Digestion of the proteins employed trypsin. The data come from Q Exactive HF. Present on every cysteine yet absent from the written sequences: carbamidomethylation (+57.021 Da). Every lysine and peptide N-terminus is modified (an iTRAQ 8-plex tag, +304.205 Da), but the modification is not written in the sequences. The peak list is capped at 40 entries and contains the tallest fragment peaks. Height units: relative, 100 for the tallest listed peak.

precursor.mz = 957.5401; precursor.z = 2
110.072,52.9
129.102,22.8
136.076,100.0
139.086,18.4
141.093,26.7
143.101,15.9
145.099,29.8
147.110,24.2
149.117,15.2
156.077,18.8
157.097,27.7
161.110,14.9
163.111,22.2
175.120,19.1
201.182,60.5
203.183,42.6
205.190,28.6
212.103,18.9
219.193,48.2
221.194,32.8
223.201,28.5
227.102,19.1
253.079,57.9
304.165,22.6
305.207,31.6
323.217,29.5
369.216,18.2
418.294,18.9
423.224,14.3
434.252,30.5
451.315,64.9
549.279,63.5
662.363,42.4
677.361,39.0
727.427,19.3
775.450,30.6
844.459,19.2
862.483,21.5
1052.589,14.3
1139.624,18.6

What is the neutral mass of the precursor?
1913.066 Da; that is (m/z − 1.00728) times 2.

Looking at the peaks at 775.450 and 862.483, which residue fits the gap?
The gap equals 87.033 and corresponds to serine (S), which has a residue mass of 87.032.

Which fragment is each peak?
* 451.315 = y1 +K
* 727.427 = y3 +FE
* 1052.589 = y6 +PLD
* 1139.624 = y7 +S
* 434.252 = b1 +E
* 549.279 = b2 +D
* 662.363 = b3 +L
* 775.450 = b4 +I
* 862.483 = b5 +S
* 844.459 = b5-H2O

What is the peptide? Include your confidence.
EDLISPLDFEK
Confidence: secure
Not ruled out: none close

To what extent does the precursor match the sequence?
The expected m/z is 957.5376, making the error +2.6 ppm.

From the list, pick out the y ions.
y1, y3, y6 and y7.